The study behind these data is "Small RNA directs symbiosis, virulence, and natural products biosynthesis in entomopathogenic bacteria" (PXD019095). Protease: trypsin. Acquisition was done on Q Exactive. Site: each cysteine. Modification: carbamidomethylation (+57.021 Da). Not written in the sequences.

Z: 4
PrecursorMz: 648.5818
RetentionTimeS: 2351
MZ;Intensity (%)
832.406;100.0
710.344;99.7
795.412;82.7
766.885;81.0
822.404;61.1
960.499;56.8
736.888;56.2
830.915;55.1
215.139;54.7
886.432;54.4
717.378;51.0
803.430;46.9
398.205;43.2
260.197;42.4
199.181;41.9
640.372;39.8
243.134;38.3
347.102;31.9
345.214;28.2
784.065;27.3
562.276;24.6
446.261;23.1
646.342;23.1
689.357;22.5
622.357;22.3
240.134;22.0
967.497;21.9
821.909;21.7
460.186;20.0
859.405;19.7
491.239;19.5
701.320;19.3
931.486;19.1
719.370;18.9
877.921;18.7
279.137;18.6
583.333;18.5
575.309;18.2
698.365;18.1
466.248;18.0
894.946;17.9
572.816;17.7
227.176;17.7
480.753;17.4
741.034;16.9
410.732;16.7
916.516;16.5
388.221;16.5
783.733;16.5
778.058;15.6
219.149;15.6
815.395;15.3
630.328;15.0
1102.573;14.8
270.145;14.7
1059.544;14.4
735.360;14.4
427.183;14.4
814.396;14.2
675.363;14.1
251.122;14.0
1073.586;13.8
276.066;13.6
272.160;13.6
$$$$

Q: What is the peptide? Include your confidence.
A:
- LEKPATYQQICDAIKDAAEGELK (0.99)

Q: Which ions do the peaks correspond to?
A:
832.406  y_8
710.344  y_13^2
766.885  y_14^2
822.404  y_15-NH3^2
960.499  y_9
830.915  y_15^2
215.139  a_2
886.432  y_16-NH3^2
717.378  y_7
803.430  b_7
260.197  y_2
640.372  b_6
243.134  b_2
347.102  internal CDA
784.065  y_21^3 iso1
446.261  y_4
646.342  y_6
622.357  b_6-H2O
821.909  y_15-H2O^2
460.186  internal ICDA
931.486  b_8
575.309  y_5
466.248  b_8^2
894.946  y_16^2
572.816  y_11^2
480.753  y_9^2
741.034  y_20^3
783.733  y_21^3
630.328  y_12^2
270.145  internal PAT
1059.544  b_9
814.396  y_8-H2O
1073.586  y_10
276.066  internal CD